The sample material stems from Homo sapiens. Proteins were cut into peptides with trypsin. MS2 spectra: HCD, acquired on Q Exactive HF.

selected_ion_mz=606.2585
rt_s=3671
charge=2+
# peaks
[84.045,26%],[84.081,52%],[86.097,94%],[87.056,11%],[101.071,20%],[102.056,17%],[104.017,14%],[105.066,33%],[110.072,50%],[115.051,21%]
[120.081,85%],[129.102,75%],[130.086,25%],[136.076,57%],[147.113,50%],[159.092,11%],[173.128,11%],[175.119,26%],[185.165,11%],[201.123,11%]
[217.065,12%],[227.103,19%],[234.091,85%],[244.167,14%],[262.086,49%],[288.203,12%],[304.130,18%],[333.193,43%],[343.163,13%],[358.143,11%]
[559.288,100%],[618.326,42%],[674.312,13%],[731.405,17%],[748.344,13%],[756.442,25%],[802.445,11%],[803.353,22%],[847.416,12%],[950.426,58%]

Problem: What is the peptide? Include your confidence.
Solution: SC[+71.0371]FEDPEWK
Estimated confidence: high

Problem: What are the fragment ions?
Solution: 84.045 immonium E-H2O, 84.081 immonium K-NH3, 102.056 immonium E, 120.081 immonium F, 129.102 y1-H2O, 130.086 y1-NH3, 147.113 y1, 159.092 immonium W, 227.103 PE internal, 234.091 a2, 262.086 b2, 333.193 y2, 559.288 y4, 674.312 y5, 803.353 y6, 950.426 y7

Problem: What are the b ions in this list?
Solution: b2.

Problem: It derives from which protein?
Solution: Myb-binding protein 1A (MYBBP1A, Q9BQG0), residues 1045 to 1053.

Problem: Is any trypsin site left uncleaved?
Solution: Zero.